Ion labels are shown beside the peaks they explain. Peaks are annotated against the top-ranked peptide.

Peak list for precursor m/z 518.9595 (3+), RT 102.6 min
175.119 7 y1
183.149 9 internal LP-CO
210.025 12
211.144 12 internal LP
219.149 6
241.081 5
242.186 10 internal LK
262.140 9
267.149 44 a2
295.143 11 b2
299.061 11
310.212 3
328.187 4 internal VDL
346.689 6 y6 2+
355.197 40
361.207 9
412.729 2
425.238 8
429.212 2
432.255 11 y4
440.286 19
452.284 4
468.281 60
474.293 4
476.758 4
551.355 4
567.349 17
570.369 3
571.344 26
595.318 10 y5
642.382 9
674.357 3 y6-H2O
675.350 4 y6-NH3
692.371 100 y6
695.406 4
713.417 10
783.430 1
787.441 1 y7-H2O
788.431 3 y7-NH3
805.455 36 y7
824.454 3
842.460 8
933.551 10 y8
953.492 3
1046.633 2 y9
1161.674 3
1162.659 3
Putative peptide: FFVDLKLPYSVAR, high
Modifications: none
Chemical formula: C76H115N17O18
Mass error: -2.5 ppm
Bond coverage: 8 of 12
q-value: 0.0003
From protein: Venom factor isoform X1 (LOC106592053, A0ABM3DZ83)
Neutral mass: 1553.857 Da
Order not shown by the fragments: V3-D4, S10-A12

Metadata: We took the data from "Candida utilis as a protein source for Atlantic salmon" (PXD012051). The sample was sourced from Salmo salar. Sample details: material: blood plasma. For digestion, trypsin was used. Which instrument? Q Exactive.